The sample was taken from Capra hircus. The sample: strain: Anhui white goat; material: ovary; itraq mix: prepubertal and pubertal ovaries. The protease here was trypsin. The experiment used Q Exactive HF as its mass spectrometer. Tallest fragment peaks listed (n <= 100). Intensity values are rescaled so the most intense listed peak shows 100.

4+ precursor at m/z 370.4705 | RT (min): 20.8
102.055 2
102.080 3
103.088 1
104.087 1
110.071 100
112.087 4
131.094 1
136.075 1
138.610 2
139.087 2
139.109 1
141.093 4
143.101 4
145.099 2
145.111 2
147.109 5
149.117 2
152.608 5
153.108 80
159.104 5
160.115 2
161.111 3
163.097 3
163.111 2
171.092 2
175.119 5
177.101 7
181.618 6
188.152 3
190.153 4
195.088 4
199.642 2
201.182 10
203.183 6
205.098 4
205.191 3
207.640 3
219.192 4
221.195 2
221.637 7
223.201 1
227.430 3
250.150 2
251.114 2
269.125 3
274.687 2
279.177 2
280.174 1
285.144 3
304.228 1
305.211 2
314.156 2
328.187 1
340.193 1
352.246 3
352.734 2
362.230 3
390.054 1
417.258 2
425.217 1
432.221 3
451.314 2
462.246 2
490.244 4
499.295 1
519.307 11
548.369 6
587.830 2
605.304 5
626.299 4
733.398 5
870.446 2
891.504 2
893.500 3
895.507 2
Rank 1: [+304.2054]-HGFERPK[+304.2054] (prob. 0.98)
Modified residues: an iTRAQ 8-plex tag on the N-terminus and an iTRAQ 8-plex tag on K7; Elemental formula: C53[13C]14H107N19[15N]2O16; Matched intensity: 36%; Bonds covered: 6 of 6; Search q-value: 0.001; Stretches of unproven order: none
Fragment ions: 102.055 imm E, 110.071 imm H, 112.087 imm R-NH3, 221.637 b1++, 250.150 b2++, 274.687 y2++, 305.211 whole tag, 352.734 y3++, 417.258 y4++, 451.314 y1+, 499.295 b2+, 519.307 y6++, 548.369 y2+